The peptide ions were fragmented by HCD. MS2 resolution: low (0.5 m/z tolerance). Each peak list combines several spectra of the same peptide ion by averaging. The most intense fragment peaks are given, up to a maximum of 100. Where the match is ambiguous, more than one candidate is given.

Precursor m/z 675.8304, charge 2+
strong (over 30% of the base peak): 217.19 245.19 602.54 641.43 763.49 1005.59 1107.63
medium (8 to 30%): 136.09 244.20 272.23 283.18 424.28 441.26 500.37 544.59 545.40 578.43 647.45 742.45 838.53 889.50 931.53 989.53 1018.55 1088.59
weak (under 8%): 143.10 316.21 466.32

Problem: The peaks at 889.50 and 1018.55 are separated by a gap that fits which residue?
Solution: Here the gap is 129.05, a match for glutamate (E) with its residue mass of 129.04.

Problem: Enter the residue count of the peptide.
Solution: It has 13 residues.

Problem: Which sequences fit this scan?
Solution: FPTGNASVDEVSK, 99%

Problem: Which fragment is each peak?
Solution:
ion	m/z
a2	217.19
b2	245.19
y3-NH3	316.21
b5-NH3	500.37
y12(2+)	602.54
a7	647.45
y7	763.49
b9	889.50
y9-NH3	931.53
y10	1005.59
b10	1018.55
y11-H2O	1088.59

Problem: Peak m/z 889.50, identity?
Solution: m/z 889.50 corresponds to b9, i.e. the first 9 residues (FPTGNASVD), charge 1+.

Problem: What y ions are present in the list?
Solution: y7, y10 and y12.